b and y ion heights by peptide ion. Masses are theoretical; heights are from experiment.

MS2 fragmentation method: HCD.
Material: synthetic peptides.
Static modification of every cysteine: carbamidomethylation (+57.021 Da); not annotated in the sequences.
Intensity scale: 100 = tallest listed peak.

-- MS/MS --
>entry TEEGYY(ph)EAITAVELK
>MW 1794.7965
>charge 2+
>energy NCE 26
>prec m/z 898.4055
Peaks
147.113  20 y1
231.098  79 b2
260.197  26 y2
360.140  39 b3
389.239  42 y3
417.162  20 b4
488.308  25 y4
559.345  34 y5
580.225  6 b5
660.393  100 y6
690.328  24 y11++
718.839  21 y12++
773.477  45 y7
783.360  65 y13++
823.255  5 b6
844.514  45 y8
973.556  43 y9
1023.334  14 b8
1136.418  10 b9
1216.586  71 y10
1237.466  5 b10
1379.649  24 y11
1436.671  68 y12

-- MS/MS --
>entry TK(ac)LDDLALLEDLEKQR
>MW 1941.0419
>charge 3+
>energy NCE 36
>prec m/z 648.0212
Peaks
175.119  15 y1
272.160  53 b2
303.178  12 y2
337.203  2 y5++
385.245  12 b3
394.717  5 y6++
431.272  27 y3
459.238  7 y7++
500.271  11 b4
515.780  12 y8++
560.315  19 y4
572.322  14 y9++
607.841  12 y10++
615.298  11 b5
664.383  5 y11++
673.399  50 y5
721.896  5 y12++
728.383  8 b6
779.410  10 y13++
788.426  47 y6
799.420  12 b7
835.952  13 y14++
912.504  2 b8
917.469  98 y7
1030.553  100 y8
1143.637  59 y9
1214.674  40 y10
1442.785  2 y12

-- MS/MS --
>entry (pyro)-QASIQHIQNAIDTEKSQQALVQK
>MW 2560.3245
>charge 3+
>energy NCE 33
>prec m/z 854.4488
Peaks
147.113  46 y1
183.076  3 b2
270.108  4 b3
275.171  61 y2
374.240  46 y3
383.193  36 b4
445.230  5 b8++
487.324  22 y4
502.251  23 b9++
511.251  16 b5
515.306  15 y9++
537.770  47 b10++
558.361  21 y5
594.312  5 b11++
630.351  9 y11++
648.310  100 b6
686.420  14 y6
687.865  9 y12++
702.349  4 b13++
761.394  66 b7
779.925  5 y14++
814.478  13 y7
874.434  8 b16++
889.453  54 b8
900.976  6 y16++
901.510  68 y8
938.463  8 b17++
957.518  8 y17++
1002.493  12 b18++
1003.496  54 b9
1026.048  14 y18++
1029.605  19 y9
1074.533  82 b10
1158.648  8 y10
1187.617  37 b11
1259.695  8 y11
1302.644  27 b12
1374.722  23 y12
1487.806  7 y13
1532.734  19 b14

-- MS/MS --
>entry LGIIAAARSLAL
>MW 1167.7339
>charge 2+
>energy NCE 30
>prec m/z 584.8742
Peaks
132.102  10 y1
171.113  8 b2
203.139  13 y2
284.197  49 b3
397.281  7 b4
427.266  4 b9++
443.279  3 y9++
468.318  5 b5
559.356  8 y5
630.393  18 y6
701.430  58 y7
766.493  3 b8
772.468  100 y8
853.525  7 b9
885.552  59 y9
966.609  12 b10
998.636  3 y10
1037.647  7 b11
1055.657  13 y11